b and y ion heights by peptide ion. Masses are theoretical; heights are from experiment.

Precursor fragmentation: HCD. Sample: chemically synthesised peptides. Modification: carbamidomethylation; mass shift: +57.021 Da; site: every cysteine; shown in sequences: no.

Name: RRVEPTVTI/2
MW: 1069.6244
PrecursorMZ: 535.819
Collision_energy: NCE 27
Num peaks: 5
233.150 666 y2
419.748 666 b7(2+)
470.272 999 b8(2+)
530.318 666 y5
541.320 666 b4

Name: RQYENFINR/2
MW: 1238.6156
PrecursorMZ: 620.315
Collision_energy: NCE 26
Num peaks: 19
175.119 999 y1
285.167 110 b2
289.162 120 y2
402.246 50 y3
419.696 130 b6(2+)
448.230 60 b3
476.238 60 b7(2+)
533.259 90 b8(2+)
542.265 70 y8(2+)
549.314 120 y4
577.273 639 b4
663.357 589 y5
691.316 370 b5
792.400 80 y6
838.384 529 b6
951.468 500 b7
955.463 240 y7
1065.511 709 b8
1083.522 699 y8

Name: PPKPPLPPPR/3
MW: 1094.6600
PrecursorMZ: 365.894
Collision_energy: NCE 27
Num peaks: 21
175.119 70 y1
185.116 20 y3(2+)
195.113 30 b2
210.634 30 b4(2+)
233.642 320 y4(2+)
259.160 140 b5(2+)
272.172 70 y2
315.702 100 b6(2+)
323.208 60 b3
338.711 10 y6(2+)
364.229 20 b7(2+)
369.224 340 y3
387.237 230 y7(2+)
420.261 50 b4
466.277 999 y4
499.811 20 y9(2+)
517.313 40 b5
579.361 20 y5
630.397 90 b6
676.414 20 y6
773.467 40 y7

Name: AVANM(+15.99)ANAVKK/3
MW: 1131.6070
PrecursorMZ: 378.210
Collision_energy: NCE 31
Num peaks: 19
147.113 649 y1
171.113 919 b2
242.150 70 b3
275.208 729 y2
315.700 30 y6(2+)
356.193 200 b4
374.276 230 y3
389.218 370 y7(2+)
445.313 330 y4
446.239 729 y8(2+)
481.758 919 y9(2+)
503.228 140 b5
531.292 70 y10(2+)
559.356 470 y5
630.393 999 y6
688.308 40 b7
777.429 500 y7
891.472 110 y8
962.509 30 y9

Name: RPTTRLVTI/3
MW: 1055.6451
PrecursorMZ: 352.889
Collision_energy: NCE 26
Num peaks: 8
132.102 330 y1
233.150 100 y2
254.161 30 b2
306.682 230 b5(2+)
363.224 260 b6(2+)
412.759 629 b7(2+)
463.283 999 b8(2+)
725.442 30 b6

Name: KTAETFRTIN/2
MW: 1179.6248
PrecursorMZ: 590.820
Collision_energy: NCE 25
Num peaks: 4
524.793 599 b9(2+)
751.410 399 y6
951.489 799 y8
1052.537 999 y9